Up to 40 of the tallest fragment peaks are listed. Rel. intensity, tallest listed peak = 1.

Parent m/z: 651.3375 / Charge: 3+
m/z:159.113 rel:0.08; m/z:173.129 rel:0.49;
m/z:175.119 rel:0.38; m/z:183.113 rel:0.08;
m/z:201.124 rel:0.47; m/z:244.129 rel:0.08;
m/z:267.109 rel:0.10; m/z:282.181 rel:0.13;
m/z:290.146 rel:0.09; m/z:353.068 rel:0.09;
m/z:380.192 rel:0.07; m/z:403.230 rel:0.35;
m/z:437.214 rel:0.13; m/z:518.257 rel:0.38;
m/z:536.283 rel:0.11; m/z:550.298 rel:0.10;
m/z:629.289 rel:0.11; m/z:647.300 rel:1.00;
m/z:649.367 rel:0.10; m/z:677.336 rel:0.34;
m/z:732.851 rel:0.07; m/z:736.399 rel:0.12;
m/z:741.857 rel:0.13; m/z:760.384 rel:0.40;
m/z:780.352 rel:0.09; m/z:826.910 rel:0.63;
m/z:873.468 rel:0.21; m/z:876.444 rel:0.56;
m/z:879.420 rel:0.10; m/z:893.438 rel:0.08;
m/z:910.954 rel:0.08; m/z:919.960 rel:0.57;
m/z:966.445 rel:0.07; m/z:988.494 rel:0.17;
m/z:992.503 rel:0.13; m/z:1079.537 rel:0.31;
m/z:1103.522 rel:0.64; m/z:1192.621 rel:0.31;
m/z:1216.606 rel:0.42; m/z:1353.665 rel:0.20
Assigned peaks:
| m/z | ion |
|---|---|
| 175.119 | y1 |
| 290.146 | y2 |
| 403.230 | y3 |
| 518.257 | y4 |
| 647.300 | y5 |
| 760.384 | y6 |
| 873.468 | y7 |
| 988.494 | y8 |
| 1103.522 | y9 |
| 1216.606 | y10 |
| 1353.665 | y11 |
| 677.336 | y11++ |
| 741.857 | y12++ |
| 826.910 | y14++ |
| 876.444 | y15++ |
| 919.960 | y16++ |
| 201.124 | b2 |
| 736.399 | b7 |
| 1079.537 | b10 |
| 1192.621 | b11 |
| 629.289 | y5-H2O |
| 732.851 | y12-H2O++ |
| 910.954 | y16-H2O++ |
| 183.113 | b2-H2O |
| 282.181 | b3-H2O |
| 173.129 | a2 |
| 244.129 | int SVG |
| 267.109 | int EH |
| 380.192 | int IEH |
| 437.214 | int GIEH |
Interpretation: LSVGIEHIDDLIEDLDR (confidence 0.99)
Mods: none; Elemental formula: C84H138N22O31; Theoretical neutral mass: 1950.9898 Da; Bonds covered: 15 of 16; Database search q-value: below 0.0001; Precursor neutral mass: 1950.991 Da; Order not shown by the fragments: G4-I5

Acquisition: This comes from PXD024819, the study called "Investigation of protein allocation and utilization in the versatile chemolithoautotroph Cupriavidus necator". Sample from Cupriavidus necator H16. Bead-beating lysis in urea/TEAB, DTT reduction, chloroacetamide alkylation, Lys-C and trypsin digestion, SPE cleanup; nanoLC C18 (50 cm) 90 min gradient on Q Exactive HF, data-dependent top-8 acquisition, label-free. Recorded for this sample: strain: H16 (DSM 428); genome: GCA_000009285.2; material: whole cells; setting: chemostat steady state; medium: minimal medium, ammonium limitation (fructose carbon source); dilution rate: 0.25 per hour. Enzyme used for proteolysis: trypsin. Fragmentation: HCD; instrument: Q Exactive HF.